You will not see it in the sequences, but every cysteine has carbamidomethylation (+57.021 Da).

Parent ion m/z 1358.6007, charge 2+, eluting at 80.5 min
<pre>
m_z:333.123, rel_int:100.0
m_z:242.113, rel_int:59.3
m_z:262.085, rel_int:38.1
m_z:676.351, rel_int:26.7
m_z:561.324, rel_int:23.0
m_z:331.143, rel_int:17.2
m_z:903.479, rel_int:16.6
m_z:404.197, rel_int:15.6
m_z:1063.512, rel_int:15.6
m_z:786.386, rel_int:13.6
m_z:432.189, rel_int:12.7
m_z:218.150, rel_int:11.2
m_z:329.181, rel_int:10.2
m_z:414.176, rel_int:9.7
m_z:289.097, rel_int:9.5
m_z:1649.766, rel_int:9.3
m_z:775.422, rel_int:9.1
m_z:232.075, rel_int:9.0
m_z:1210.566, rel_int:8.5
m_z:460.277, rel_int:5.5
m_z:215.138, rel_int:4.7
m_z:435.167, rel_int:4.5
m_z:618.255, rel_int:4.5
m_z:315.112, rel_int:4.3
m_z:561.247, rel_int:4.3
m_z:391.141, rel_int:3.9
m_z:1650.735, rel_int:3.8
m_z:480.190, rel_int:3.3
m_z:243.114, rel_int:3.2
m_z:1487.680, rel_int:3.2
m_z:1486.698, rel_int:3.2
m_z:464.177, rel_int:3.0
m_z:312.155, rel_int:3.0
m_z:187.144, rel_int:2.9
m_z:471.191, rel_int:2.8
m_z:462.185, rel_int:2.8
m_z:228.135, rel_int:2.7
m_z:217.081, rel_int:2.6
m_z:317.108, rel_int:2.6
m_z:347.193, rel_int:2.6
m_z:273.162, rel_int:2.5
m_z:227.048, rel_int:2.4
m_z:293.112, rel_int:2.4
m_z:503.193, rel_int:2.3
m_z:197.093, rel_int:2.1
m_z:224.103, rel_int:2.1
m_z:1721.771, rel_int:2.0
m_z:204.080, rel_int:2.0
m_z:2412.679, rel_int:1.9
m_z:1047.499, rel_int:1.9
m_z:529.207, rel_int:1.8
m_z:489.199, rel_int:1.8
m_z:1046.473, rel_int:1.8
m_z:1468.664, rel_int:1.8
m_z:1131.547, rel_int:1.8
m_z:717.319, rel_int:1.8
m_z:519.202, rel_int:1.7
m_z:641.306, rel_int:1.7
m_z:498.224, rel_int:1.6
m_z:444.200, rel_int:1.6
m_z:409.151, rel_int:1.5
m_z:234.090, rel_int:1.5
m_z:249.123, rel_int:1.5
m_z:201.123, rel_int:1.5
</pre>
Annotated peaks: y2 (218.150) | y3 (347.193) | y4 (460.277) | y5 (561.324) | y6 (676.351) | y7 (775.422) | y9 (903.479) | y10 (1063.512) | y11 (1210.566) | y13 (1486.698) | y14 (1649.766) | b2 (262.085) | b3 (333.123) | b4 (432.189) | y2-NH3 (201.123) | y3-H2O (329.181) | y10-NH3 (1046.473) | y13-H2O (1468.664) | b3-H2O (315.112) | b4-H2O (414.176) | b5-H2O (561.247) | a2 (234.090) | a4 (404.197) | internal TL-CO (187.144) | internal CA-CO (204.080) | internal TL (215.138) | internal DT (217.081) | internal GAV (228.135) | internal CA (232.075) | internal CGA (289.097) | internal YE (293.112) | internal GSGD (317.108) | internal CAV (331.143)
Plausible peptides:
* TCAVFGSGDTAYEFFCGAVDTLEAK (very strong)
Elemental formula: C119H174N28O41S2
Calculated mass: 2715.1833 Da
Error: +1.3 ppm
Share of listed intensity explained: 73%
Bond coverage: 14 of 24
Residues whose order the peaks leave open: T1-C2, F5-A11, E13-F14, G17-A18, A24-K25

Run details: Conditions of this sample: organism: Bacillus sp. Peptides were generated by digestion with trypsin.